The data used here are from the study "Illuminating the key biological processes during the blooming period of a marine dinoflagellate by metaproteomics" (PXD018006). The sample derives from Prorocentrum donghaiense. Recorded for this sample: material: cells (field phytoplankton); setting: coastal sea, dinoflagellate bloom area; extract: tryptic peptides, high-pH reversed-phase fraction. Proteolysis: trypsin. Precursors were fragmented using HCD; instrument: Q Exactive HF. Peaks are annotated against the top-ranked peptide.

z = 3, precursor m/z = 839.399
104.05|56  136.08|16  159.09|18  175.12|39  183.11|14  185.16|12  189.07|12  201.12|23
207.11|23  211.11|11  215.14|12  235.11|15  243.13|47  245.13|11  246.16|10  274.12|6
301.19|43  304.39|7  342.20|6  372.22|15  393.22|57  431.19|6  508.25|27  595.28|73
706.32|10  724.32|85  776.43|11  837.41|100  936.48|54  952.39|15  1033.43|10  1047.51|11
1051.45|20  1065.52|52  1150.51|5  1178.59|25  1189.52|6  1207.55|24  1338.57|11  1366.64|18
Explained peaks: 175.12: y1 +R | 246.16: y2 +A | 393.22: y3 +F | 508.25: y4 +D | 595.28: y5 +S | 724.32: y6 +E | 837.41: y7 +I | 936.48: y8 +V | 1065.52: y9 +E | 1178.59: y10 +L | 235.11: b2 +AY | 952.39: b11 | 1051.45: b12 +V | 1150.51: b13 +V | 1207.55: b14 +G | 1338.57: b15 +M | 706.32: y6-H2O | 1047.51: y9-H2O | 1033.43: b12-H2O | 1189.52: b14-H2O | 207.11: a2 | 189.07: GM internal | 215.14: LE-CO internal | 243.13: LE internal | 245.13: ML internal | 342.20: LEV internal | 431.19: GMLE internal | 104.05: immonium M | 136.08: immonium Y
Match: AYTGMGGEAGGVVGMLEVIESDFAR
ID confidence: confident
Mods: none | Chemical formula: C108H170N28O37S2 | Bond coverage: 15 of 24 | Order not shown by the fragments: A1-Y2, T3-G11